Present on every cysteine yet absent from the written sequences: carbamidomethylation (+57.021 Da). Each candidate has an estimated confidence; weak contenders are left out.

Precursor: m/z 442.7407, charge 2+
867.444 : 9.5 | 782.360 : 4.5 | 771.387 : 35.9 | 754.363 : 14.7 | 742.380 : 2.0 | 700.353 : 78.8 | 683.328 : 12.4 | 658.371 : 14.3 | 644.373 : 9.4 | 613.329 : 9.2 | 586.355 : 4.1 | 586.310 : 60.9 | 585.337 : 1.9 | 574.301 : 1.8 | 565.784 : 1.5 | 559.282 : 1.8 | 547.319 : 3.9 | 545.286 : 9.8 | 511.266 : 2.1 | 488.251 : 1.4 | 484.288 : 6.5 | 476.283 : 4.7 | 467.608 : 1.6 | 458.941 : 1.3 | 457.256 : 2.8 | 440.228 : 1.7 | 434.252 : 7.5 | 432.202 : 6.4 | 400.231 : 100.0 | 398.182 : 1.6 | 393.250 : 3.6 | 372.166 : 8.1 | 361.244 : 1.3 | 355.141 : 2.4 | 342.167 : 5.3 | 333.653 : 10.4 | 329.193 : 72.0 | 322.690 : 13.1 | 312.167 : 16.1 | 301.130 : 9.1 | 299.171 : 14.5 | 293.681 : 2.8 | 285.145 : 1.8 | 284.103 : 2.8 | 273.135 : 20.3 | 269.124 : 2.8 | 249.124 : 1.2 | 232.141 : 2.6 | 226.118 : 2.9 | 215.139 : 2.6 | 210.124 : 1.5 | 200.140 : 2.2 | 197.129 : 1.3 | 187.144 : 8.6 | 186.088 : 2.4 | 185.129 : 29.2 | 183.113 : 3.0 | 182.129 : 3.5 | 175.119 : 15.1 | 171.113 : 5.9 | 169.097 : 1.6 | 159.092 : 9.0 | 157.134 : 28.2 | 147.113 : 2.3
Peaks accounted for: y1 +R at 175.119 | y2 +G at 232.141 | y3 +P at 329.193 | y4 +A at 400.231 | y5 +W at 586.310 | y6 +N at 700.353 | y7 +A at 771.387 | b2 +LA at 185.129 | b3 +N at 299.171 | y3-17 at 312.167 | y5-17^2 at 285.145 | y6-17 at 683.328 | y6-17^2 at 342.167 | y7-17 at 754.363 | a2 at 157.134 | internal-AP at 169.097 | internal-AN at 186.088 | internal-APG at 226.118 | internal-NW-28 at 273.135 | internal-NW at 301.130 | internal-ANW at 372.166 | W immonium at 159.092
Proposed sequence: LANWAPGR
Match probability: 99%
Modified residues: none
Precursor mass error: +0.5 ppm
Cleavages seen: 7 of 7
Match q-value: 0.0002
Protein match: Bifunctional polynucleotide phosphatase/kinase (Pnkp, Q9JLV6)
Location: 293-300

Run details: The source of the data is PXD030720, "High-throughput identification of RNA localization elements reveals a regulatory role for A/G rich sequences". Source species: Mus musculus. Sample details: material: RNA pull-down eluate from differentiated neuronal cell lysate; extract: desthiobiotinylated RNA affinity purification. Proteins were subjected to digestion with trypsin. The experiment used Q Exactive HF as its mass spectrometer. Fragment peaks have been charge-reduced to 1+ wherever their charge could be determined.